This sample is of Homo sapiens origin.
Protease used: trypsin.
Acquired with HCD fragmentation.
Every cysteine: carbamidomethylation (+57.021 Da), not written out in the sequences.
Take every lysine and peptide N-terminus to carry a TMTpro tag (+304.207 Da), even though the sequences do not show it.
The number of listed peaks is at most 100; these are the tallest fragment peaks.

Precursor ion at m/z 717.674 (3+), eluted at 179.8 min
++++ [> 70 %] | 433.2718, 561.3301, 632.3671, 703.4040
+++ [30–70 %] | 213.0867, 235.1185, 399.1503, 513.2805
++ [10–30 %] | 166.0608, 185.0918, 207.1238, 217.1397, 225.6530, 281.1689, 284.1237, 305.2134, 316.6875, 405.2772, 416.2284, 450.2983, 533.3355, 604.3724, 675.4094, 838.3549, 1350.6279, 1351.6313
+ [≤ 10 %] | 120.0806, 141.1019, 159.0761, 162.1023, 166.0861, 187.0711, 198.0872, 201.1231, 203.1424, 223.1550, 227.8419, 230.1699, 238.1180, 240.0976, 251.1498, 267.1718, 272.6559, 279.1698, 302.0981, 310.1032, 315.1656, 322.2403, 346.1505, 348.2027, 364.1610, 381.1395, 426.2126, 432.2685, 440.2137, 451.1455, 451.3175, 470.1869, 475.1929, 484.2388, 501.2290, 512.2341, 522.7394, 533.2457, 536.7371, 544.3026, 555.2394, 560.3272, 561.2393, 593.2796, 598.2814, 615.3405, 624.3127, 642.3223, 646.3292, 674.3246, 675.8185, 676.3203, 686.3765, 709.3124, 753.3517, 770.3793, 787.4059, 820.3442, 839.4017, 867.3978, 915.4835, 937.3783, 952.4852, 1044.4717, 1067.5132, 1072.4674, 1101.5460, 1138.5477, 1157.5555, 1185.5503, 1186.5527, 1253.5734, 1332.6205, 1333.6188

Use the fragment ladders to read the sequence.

A precursor at m/z 717.674 with charge 3+ means a neutral mass of 2150.000 Da.

Reading from the C-terminal end, the y series starts at water plus a proton (19.018):
y1 166.0861: +147.0683 = F
y2 279.1698: +113.0837 = L/I
y3 416.2284: +137.0586 = H
y4 513.2805: +97.0521 = P
y5 642.3223: +129.0418 = E
y6 770.3793: +128.0570 = Q
y7 937.3783: +166.9990 = S(+79.97)
MH+ minus the last y ion: 1213.63 = residues not identified by this step

The b series goes from the N-terminus, and its starting value is a proton (1.007):
b1 433.2718: +432.2645 = Q with the terminal +304.21
b2 561.3301: +128.0583 = Q
b3 632.3671: +71.0370 = A
b4 703.4040: +71.0369 = A
b6 915.4835: +212.0795 = possibly D + P
b ion 1101.5460: +186.0625 = possibly W, or A + D, or E + G

Joining the ladders at b 1101.5460 and y 937.3783: 113.09 = L/I

That gives QQAA<gap 212.0795><gap 186.0625>LS[+79.9663]QEPHLF; these steps do not settle the rest. L = Leu or Ile.

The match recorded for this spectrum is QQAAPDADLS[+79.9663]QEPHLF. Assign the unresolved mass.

212.0795 Da is PD, whose residues add up to 212.080.
186.0625 Da is AD, whose residues add up to 186.064.
The peptide's calculated mass is 2150.001 Da.

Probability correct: 99%
Fragment ions: 120.0806: imm F, 159.0761: internal-DA-CO, 166.0861: y1, 185.0918: internal-PD-CO, 187.0711: internal-DA, 207.1238: internal-PH-CO, 213.0867: internal-PD, 223.1550: internal-HL-CO, 235.1185: internal-PH, 251.1498: internal-HL, 279.1698: y2, 284.1237: internal-APD, 302.0981: internal-DAD, 305.2134: intact tag, 346.1505: internal-EPH-H2O, 348.2027: internal-PHL, 364.1610: internal-EPH, 399.1503: internal-PDAD, 405.2772: a1, 416.2284: y3, 433.2718: b1, 512.2341: internal-PDADL, 513.2805: y4, 533.3355: a2, 544.3026: b2-NH3, 561.3301: b2, 604.3724: a3, 615.3405: b3-NH3, 624.3127: y5-H2O, 632.3671: b3, 642.3223: y5, 675.4094: a4, 675.8185: y12-H3PO4^2, 676.3203: y12-H3PO4^2+i, 686.3765: b4-NH3, 703.4040: b4, 753.3517: y6-NH3, 770.3793: y6, 839.4017: y7-H3PO4, 915.4835: b6, 937.3783: y7, 952.4852: y8-H3PO4, 1067.5132: y9-H3PO4, 1101.5460: b8, 1138.5477: y10-H3PO4, 1253.5734: y11-H3PO4, 1350.6279: y12-H3PO4, 1351.6313: y12-H3PO4+i